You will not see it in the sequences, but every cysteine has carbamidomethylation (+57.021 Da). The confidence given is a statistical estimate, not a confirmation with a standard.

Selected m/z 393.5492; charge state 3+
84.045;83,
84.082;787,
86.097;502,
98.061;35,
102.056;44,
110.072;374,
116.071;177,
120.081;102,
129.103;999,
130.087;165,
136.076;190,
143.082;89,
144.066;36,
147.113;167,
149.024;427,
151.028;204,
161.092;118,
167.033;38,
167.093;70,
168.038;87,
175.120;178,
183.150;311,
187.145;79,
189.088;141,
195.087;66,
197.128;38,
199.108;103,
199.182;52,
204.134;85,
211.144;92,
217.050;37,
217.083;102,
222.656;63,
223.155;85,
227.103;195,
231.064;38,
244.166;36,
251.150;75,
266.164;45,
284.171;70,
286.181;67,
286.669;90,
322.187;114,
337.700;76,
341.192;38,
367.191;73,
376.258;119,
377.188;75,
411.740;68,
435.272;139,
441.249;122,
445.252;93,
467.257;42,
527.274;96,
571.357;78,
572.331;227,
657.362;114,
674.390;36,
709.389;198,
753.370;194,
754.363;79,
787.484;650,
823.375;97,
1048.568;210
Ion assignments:
* 147.11 = y(1)
* 284.17 = y(2)
* 341.19 = y(3)
* 527.27 = y(4)
* 753.37 = y(6)
* 377.19 = y(6)++
* 129.10 = y(1)-H2O
* 130.09 = y(1)-NH3
* 199.11 = b(2)-NH3
* 84.05 = imm(E-H2O)
* 84.08 = imm(K-NH3)
* 86.10 = imm(L/I)
* 102.06 = imm(E)
* 110.07 = imm(H)
Sequence: SKPLPEWGHK, highly likely
PTMs: none
Monoisotopic mass: 1177.6244 Da
Precursor mass error: +1.2 ppm
Bond coverage: 5 of 9
Organism: Sordaria macrospora
Observed mass: 1177.626 Da
Cleavage: one end was not made by the enzyme
Residues the ladder does not order: S1-L4, P5-E6

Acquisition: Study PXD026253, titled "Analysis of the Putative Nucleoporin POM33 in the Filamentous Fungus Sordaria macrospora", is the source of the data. This one is from Sordaria macrospora. Mycelium grown 3 d in liquid BMM; anti-TagRFP-T immunoprecipitation on Protein G Dynabeads; SDS-PAGE, lanes cut into 4 pieces, tryptic in-gel digestion, C18 StageTips; nanoLC C18 94 min gradient, Q Exactive HF, top10 HCD DDA; MaxQuant LFQ. Sample details: material: mycelium; medium: biomalt maize medium (BMM), liquid; time: 3 days growth; extract: anti-TagRFP-T pulldown, in-gel tryptic digest. Protease for the digest: trypsin. Which instrument? Q Exactive HF. Fragments with a clear isotope pattern were recalculated as singly charged ions.